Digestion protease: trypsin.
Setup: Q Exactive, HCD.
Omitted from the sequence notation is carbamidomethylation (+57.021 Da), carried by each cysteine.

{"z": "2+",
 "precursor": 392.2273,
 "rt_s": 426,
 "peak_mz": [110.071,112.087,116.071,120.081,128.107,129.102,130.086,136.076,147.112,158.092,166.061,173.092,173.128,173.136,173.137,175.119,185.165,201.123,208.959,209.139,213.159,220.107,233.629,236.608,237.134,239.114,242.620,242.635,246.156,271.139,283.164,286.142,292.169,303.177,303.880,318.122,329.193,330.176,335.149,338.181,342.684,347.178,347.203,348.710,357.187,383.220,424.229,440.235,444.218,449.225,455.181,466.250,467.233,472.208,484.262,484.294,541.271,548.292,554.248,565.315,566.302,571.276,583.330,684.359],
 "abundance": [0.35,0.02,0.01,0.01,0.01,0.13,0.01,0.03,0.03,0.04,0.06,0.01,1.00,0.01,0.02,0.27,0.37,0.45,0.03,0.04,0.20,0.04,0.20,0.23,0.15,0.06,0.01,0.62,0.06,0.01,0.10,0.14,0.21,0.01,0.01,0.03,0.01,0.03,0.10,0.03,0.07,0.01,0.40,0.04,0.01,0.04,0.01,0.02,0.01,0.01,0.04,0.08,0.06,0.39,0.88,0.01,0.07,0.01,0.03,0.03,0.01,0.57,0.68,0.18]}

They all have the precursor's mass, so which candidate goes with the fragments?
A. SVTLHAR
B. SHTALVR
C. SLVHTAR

C fits best. Tally of matched b and y ions: 4 for A, 2 for B and 9 for C.

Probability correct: 99%
Assigned peaks: 173.128 = a2, 484.262 = y4, 583.330 = y5, 242.635 = y4^2, 201.123 = b2, 347.203 = y3, 185.165 = internal LV-28, 110.071 = immonium H, 175.119 = y1, 292.169 = y5^2, 233.629 = y4-18^2, 213.159 = internal LV, 237.134 = internal VH, 283.164 = y5-18^2, 466.250 = y4-18, 239.114 = internal HT, 246.156 = y2, 467.233 = y4-17, 348.710 = y6^2, 209.139 = internal VH-28, 383.220 = p-18^2, 158.092 = y1-17, 565.315 = y5-18, 338.181 = internal VHT, 330.176 = y3-17, 112.087 = immonium R-17, 566.302 = y5-17, 173.092 = internal TA, 329.193 = y3-18